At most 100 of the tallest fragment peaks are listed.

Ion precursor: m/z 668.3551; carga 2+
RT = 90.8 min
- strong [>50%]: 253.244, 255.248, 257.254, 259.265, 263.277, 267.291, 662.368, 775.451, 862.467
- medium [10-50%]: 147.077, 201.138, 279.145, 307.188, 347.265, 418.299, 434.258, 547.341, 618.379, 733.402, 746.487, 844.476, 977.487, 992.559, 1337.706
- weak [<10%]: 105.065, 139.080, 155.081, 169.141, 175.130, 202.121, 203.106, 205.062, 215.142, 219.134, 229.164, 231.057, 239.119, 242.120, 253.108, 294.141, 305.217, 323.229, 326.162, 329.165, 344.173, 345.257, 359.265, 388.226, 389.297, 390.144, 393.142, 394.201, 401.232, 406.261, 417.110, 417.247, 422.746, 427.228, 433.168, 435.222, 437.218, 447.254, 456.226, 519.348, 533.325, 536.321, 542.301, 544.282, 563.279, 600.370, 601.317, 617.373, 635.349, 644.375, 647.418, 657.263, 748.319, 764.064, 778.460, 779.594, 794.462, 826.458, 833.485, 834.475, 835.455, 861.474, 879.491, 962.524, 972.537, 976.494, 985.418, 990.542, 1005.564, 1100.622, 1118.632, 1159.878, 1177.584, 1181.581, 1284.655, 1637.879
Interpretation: [TMTpro]-IEDLSQQAQ
Match confidence: very high
Modifications: a TMTpro tag on the N-terminus
Explained intensity: 21%
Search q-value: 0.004
Measured neutral mass: 1334.696 Da
Peptide ends: one end was not made by the enzyme
Residues the ladder does not order: S5-Q6, Q7-A8
Marked peaks: 147.077 is y1+, 305.217 is intact tag, 418.299 is b1+, 519.348 is a2+, 547.341 is b2+, 662.368 is b3+, 775.451 is b4+, 844.476 is b5-H2O+, 972.537 is b6-H2O+, 990.542 is b6+

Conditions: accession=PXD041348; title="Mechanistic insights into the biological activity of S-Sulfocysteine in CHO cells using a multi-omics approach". The sample originates from Cricetulus griseus. Proteolysis was carried out with trypsin. The peptides were measured on timsTOF Pro.